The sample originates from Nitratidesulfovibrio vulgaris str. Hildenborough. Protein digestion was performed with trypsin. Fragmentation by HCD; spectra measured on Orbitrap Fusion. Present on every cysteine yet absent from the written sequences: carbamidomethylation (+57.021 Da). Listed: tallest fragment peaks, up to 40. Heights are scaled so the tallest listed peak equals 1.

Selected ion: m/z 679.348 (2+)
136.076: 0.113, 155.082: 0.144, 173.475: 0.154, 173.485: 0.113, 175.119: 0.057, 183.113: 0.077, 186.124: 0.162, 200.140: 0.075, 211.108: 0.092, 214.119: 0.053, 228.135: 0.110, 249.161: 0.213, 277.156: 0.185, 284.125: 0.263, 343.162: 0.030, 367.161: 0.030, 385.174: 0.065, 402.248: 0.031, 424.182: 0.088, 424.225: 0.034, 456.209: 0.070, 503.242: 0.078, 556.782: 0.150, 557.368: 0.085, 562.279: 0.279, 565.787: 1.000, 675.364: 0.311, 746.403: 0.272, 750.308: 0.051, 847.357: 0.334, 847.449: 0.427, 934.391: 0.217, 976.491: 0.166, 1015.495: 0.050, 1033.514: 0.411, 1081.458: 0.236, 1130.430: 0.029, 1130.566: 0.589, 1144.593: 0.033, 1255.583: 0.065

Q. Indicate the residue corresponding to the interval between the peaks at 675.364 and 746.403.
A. Here the gap is 71.039, a match for alanine (A) with its residue mass of 71.037.

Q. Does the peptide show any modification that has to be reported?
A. No, nothing to report.

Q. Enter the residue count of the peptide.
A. Residue count: 12.

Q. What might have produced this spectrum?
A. LNPGETALCQVR - confident

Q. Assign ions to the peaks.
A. 155.08 = int. PG | 175.12 = y1 | 200.14 = a2 | 211.11 = b2-17 | 228.14 = b2 | 284.13 = int. PGE | 385.17 = int. PGET | 402.25 = y3 | 424.23 = y7^2+ | 456.21 = int. PGETA | 556.78 = y10-18^2+ | 562.28 = y4 | 565.79 = y10^2+ | 675.36 = y5 | 746.40 = y6 | 847.45 = y7 | 976.49 = y8 | 1015.50 = y9-18 | 1033.51 = y9 | 1130.57 = y10

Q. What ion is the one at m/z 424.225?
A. m/z 424.225 is identified as y7^2+, representing the last 7 residues (TALCQVR), charge 2+.

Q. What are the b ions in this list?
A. b2.